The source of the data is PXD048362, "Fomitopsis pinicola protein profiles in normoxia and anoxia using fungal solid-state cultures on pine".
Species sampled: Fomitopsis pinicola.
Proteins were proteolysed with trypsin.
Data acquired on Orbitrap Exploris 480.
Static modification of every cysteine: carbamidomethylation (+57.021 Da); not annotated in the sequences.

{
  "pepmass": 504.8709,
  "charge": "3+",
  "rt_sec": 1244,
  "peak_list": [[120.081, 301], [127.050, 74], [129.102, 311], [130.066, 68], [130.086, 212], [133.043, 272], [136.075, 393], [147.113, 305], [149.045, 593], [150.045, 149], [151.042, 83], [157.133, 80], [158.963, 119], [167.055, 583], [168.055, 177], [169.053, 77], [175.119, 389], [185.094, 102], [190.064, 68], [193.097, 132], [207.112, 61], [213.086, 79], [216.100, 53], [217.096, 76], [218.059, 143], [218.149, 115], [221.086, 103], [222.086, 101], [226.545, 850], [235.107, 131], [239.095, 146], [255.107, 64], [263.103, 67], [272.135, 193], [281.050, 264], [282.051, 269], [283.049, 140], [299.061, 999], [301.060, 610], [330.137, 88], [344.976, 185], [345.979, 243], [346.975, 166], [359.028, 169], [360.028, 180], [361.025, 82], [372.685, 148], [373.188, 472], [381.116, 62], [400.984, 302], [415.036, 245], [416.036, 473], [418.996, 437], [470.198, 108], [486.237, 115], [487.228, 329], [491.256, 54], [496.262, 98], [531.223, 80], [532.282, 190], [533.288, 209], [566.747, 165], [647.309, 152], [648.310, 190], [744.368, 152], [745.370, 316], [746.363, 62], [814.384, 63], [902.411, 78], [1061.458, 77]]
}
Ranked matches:
#1 CGYACSDHASWAK (probable, 90%)
Modified residues: only the fixed ones; Theoretical neutral mass: 1511.5922 Da; Precursor error: -0.9 ppm; Bond coverage: 7 of 12; Observed mass: 1511.591 Da; Residues the ladder does not order: C1-G2, C5-S6, D7-A9, S10-W11
Fragment ions:
  147.11 y1
  218.15 y2
  491.26 y4
  814.38 y7
  1061.46 y9
  531.22 y9^2
  566.75 y10^2
  218.06 b2
  381.12 b3
  129.10 y1-18
  130.09 y1-17
  133.04 a1
  190.06 a2
  136.08 imm(Y)